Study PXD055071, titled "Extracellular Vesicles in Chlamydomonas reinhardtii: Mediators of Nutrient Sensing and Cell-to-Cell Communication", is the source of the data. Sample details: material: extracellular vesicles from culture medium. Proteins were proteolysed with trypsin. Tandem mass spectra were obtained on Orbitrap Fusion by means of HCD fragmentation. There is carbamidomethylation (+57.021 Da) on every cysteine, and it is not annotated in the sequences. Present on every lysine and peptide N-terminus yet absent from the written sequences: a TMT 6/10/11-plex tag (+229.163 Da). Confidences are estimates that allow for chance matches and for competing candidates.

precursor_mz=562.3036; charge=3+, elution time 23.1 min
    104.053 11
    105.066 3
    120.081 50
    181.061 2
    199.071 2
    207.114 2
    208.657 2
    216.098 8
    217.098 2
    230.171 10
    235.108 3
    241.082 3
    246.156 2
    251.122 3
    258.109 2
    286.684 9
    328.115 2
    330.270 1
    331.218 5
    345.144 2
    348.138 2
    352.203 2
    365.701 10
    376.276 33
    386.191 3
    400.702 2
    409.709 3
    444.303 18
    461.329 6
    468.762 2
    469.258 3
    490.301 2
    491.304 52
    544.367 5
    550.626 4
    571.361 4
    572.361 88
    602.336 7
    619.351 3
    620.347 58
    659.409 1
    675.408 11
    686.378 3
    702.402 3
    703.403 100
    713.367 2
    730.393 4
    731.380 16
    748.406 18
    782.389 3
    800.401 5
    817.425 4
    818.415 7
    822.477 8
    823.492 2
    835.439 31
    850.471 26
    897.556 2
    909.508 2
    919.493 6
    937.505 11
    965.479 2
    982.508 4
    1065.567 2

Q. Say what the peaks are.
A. 376.28 y1 +K; 491.30 y2 +D; 246.16 y2 2+; 620.35 y3 +E; 748.41 y4 +Q; 835.44 y5 +S; 982.51 y6 +F; 331.22 b1 +T; 444.30 b2 +I; 572.36 b3 +Q; 703.40 b4 +M; 850.47 b5 +F; 937.51 b6 +S; 1065.57 b7 +Q; 602.34 y3-H2O; 730.39 y4-H2O; 731.38 y4-NH3; 365.70 y4-H2O 2+; 817.43 y5-H2O; 818.42 y5-NH3; 409.71 y5-NH3 2+; 965.48 y6-NH3; 686.38 b4-NH3; 919.49 b6-H2O; 544.37 a3; 675.41 a4; 822.48 a5; 909.51 a6; 207.11 FS-CO internal; 216.10 SQ internal; 217.10 FS-H2O internal; 235.11 FS internal; 258.11 QE internal; 345.14 SQE internal; 104.05 immonium M; 120.08 immonium F; 230.17 cleaved tag

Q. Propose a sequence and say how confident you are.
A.
#1 TIQMFSQEDK [near certain]

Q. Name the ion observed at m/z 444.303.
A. The ion b2 gives the peak at m/z 444.303; it corresponds to the first 2 residues (TI), charge 1+.

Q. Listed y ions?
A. y1, y2, y3, y4, y5 and y6.

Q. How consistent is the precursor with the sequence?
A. Error in ppm: -1.1 (calculated m/z 562.3042).

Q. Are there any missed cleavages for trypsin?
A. Missed cleavages: none.